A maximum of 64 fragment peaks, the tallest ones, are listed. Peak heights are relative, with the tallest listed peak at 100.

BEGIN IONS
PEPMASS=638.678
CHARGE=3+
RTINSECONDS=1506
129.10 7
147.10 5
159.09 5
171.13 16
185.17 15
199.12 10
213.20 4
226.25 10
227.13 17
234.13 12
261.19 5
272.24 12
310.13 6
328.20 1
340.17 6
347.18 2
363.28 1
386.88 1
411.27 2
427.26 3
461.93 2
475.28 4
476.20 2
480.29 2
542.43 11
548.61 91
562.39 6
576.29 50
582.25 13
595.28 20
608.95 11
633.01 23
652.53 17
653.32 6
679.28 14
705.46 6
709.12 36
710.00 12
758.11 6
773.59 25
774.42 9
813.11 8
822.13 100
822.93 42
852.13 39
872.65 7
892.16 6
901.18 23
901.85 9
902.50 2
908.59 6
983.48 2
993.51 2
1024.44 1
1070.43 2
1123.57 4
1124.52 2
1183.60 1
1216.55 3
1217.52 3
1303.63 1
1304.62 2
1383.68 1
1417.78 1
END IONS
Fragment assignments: 147.10 is y1 +K, 234.13 is y2 +S, 1216.55 is y10, 608.95 is y10++, 1303.63 is y11 +S, 652.53 is y11++, 709.12 is y12++ +L, 773.59 is y13++ +E, 822.13 is y14++ +P, 548.61 is y14+++, 901.18 is y16++ +GT, 171.13 is b2 +LG, 272.24 is b3 +T, 185.17 is b4++ +P, 129.10 is y1-H2O, 813.11 is y14-H2O++, 542.43 is y14-H2O+++, 892.16 is y16-H2O++, 582.25 is y15+++ or b11-H2O++, 633.01 is prec-H2O+++, 1217.52 is y10 M+1
Plausible peptides:
  LGTPELSPTERKELESK (0.99)
Theoretical neutral mass: 1913.0106 Da
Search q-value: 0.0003
Source protein: Acetyl-CoA carboxylase 1 (Acaca, Q5SWU9)
Protein positions: 2150-2166
Taxon: Mus musculus
Precursor neutral mass: 1913.012 Da

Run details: The protease used was trypsin. MS instrument: Orbitrap Fusion | fragmentation: HCD. Fragment m/z values are accurate only to about 0.5.